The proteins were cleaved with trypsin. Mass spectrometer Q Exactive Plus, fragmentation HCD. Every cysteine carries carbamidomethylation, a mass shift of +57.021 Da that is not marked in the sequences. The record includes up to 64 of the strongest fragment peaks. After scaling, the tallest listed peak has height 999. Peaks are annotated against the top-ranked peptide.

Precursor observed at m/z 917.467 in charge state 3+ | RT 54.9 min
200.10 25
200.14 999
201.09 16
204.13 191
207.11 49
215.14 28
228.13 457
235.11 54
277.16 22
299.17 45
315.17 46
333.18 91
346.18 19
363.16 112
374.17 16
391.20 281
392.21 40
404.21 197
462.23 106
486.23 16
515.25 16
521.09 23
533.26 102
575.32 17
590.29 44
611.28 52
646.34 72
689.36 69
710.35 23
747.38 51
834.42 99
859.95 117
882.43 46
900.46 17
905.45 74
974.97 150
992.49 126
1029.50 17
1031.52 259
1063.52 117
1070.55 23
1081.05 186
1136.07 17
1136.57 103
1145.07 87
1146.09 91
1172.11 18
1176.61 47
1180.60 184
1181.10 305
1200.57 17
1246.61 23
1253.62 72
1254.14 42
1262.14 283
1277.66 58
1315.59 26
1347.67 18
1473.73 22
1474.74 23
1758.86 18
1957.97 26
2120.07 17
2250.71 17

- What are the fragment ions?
  200.14 = a2, 228.13 = b2, 1181.10 = y23++ M+1, 1262.14 = y24++, 391.20 = b3, 1031.52 = y20++, 404.21 = y4, 204.13 = y2, 1081.05 = y21++, 1180.60 = y23++, 974.97 = y19++, 992.49 = y10, 859.95 = y17++, 1063.52 = y11, 363.16 = int(YAQ), 462.23 = b4, 1136.57 = y22-NH3++, 533.26 = y5, 834.42 = y8, 333.18 = y3, 1145.07 = y22++, 905.45 = y9, 1253.62 = y24-NH3++, 646.34 = y6, 689.36 = b6, 1277.66 = y13, 235.11 = int(YA), 747.38 = y7, 207.11 = int(YA-CO), 1176.61 = y12, 315.17 = y3-H2O, 299.17 = int(AQV), 590.29 = b5, 215.14 = int(TL), 200.10 = int(AQ), 1474.74 = b13 M+1, 1473.73 = b13, 1136.07 = y22-H2O++, 900.46 = b8-NH3, 515.25 = y5-H2O, 201.09 = int(EA), 374.17 = b3-NH3

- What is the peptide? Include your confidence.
  NIYAQVIDDERGVTLASASTLEAEGK (very strong)

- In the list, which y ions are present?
  y2, y3, y4, y5, y6, y7, y8, y9, y10, y11, y12, y13, y17, y19, y20, y21, y22, y23 and y24.

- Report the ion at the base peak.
  What appears at m/z 200.14 is a2, namely the first 2 residues (NI), charge 1+, minus CO.

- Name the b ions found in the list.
  b2, b3, b4, b5, b6 and b13.

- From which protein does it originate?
  Large ribosomal subunit protein uL18 (rplR, B8H4F0), residues 38 to 63.